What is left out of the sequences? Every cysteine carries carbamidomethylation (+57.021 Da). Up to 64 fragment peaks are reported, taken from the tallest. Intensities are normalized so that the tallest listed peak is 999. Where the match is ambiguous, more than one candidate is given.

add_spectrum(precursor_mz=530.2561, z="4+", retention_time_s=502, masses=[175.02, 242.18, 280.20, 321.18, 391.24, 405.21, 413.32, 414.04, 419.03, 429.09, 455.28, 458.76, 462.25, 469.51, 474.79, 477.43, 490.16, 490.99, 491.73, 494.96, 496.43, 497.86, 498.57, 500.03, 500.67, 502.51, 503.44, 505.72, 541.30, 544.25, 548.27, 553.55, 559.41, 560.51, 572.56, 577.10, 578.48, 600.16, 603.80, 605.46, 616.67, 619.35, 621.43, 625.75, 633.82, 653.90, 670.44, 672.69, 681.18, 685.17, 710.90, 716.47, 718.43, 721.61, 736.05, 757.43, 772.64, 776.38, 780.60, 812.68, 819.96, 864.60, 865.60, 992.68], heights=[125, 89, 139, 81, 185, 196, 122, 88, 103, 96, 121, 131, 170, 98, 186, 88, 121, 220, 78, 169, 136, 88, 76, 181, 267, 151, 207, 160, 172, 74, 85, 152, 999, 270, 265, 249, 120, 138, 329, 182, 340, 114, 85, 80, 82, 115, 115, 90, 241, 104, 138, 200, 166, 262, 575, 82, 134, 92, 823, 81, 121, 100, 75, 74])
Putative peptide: (+27.99)-SCEYKGRPPKAGAEPASER
Conf.: probable
Other contenders: -
Mods: formylation on the N-terminus | Formula: C88H140N28O31S | Explained intensity: 34% | Bond coverage: 8 of 18 | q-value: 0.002 | Measured neutral mass: 2116.995 Da
Interpreted peaks: 175.02 y1; 391.24 y3; 405.21 b3; 455.28 b7(2+); 462.25 y4; 541.30 y5-H2O; 559.41 y5; 560.51 y5 M+1; 605.46 y12(2+); 616.67 b10(2+); 776.38 y15(2+); 780.60 b14(2+); 864.60 b16(2+)

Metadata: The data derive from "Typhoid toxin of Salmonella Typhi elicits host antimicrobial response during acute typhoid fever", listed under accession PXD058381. Material from Homo sapiens was analysed. Experimental condition: material: blood plasma, immunodepleted of 14 abundant proteins. Proteins were digested with trypsin. These are CID spectra acquired on LTQ Orbitrap Elite. Fragments were measured at unit resolution, so match them within 0.5 m/z.